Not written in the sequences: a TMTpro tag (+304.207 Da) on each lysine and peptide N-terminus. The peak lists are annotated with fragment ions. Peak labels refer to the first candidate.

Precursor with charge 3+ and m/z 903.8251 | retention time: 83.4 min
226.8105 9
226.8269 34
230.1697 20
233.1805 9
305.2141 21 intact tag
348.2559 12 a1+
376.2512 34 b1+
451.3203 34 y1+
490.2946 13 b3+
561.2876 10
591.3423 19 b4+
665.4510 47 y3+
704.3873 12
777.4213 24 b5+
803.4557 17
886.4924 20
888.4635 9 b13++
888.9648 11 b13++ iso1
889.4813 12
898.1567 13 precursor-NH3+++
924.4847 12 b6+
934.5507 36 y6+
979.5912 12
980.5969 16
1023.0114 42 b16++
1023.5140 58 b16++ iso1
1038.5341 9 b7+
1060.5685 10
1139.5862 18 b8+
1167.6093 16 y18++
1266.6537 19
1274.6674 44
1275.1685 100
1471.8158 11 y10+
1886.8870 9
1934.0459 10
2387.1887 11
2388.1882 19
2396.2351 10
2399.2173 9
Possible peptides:
#1 AGGTWFNTVYFARPGDTLK [0.99]
Modifications: only the fixed ones | Chemical formula: C114[13C]14H191N27[15N]4O33 | Calculated monoisotopic mass: 2708.4572 Da | Precursor error: -1.4 ppm | Share of listed intensity explained: 52% | Neutral mass: 2708.453 Da | Stretches of unproven order: Y10-R13, P14-D16, T17-L18

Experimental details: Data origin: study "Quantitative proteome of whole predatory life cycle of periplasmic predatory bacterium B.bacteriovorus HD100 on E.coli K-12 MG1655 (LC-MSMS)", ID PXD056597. Organism(s): Bdellovibrio bacteriovorus HD100. The sample: strain: HD100 and K-12 MG1655; material: cell pellet; genotype: wild type; medium: Ca/HEPES buffer. Digest: trypsin. Measured on Orbitrap Fusion Lumos.